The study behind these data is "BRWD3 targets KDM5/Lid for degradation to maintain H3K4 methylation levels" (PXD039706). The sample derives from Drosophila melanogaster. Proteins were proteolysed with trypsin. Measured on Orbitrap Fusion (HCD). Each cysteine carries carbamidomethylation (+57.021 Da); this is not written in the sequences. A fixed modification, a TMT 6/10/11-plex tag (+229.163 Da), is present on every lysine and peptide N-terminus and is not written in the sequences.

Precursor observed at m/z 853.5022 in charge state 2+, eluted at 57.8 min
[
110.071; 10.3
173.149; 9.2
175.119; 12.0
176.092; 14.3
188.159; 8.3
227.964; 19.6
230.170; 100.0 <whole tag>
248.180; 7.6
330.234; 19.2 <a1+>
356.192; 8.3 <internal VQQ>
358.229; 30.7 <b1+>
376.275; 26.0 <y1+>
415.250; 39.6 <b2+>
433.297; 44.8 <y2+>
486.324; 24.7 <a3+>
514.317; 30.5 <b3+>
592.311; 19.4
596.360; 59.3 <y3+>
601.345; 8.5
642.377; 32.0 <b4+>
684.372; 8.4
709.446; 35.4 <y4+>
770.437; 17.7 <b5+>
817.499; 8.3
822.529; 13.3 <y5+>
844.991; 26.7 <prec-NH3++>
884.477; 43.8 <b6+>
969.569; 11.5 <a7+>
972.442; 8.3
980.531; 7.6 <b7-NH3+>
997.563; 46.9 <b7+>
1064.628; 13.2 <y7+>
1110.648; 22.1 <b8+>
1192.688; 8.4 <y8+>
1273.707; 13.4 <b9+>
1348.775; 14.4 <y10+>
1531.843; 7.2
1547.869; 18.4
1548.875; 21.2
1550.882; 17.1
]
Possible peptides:
- QGVQQNLIYGK	very high
PTMs: only the fixed ones
Chemical formula: C71[13C]8H130N18[15N]2O21
Theoretical neutral mass: 1704.9928 Da
Error: -1.8 ppm
Matched intensity: 78%
Source protein: Serine/threonine-protein kinase RIO1 (RIOK1, Q9VTL5)
Protein positions: 473-483
Organism: Drosophila melanogaster